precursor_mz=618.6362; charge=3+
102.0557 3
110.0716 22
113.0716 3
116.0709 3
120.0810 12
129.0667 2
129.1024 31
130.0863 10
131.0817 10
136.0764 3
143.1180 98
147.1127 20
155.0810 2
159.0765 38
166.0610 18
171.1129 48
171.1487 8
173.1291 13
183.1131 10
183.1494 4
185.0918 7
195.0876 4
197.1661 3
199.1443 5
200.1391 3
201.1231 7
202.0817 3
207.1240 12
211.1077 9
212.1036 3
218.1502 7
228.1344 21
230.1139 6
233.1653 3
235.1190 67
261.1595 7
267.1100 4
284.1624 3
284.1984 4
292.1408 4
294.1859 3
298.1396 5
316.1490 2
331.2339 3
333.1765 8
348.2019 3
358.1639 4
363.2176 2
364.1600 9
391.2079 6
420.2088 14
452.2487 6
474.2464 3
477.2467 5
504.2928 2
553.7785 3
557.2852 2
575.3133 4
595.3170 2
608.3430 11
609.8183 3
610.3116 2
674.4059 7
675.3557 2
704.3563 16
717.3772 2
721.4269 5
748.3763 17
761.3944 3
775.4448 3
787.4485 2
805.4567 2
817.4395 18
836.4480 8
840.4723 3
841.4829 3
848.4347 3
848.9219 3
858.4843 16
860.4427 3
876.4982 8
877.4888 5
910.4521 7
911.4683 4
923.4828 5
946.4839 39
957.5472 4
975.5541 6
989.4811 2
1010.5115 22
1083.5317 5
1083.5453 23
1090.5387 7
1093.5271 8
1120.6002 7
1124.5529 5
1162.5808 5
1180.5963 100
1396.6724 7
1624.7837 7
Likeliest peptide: TGAGAFMKTEE[Methyl]DAAELAK, probability 35%; anything else, probability 65%
Fragment matches:
| m/z | ion |
|---|---|
| 102.0557 | imm E |
| 120.0810 | imm F |
| 129.1024 | y1-H2O |
| 130.0863 | y1-NH3 |
| 131.0817 | a2 |
| 147.1127 | y1 |
| 159.0765 | b2 |
| 200.1391 | y2-H2O |
| 201.1231 | y2-NH3 |
| 212.1036 | b3-H2O |
| 218.1502 | y2 |
| 230.1139 | b3 |
| 331.2339 | y3 |
| 609.8183 | y11(2+) |
| 717.3772 | y7 |
| 860.4427 | y8 |
| 989.4811 | y9 |
| 1090.5387 | y10 |
| 1624.7837 | y15 |

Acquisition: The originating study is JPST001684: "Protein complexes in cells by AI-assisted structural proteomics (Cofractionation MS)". Sample species: Bacillus subtilis subsp. subtilis str. 168. Sample conditions: strain: 168. The proteins underwent trypsin digestion. The measurements were made on Q Exactive.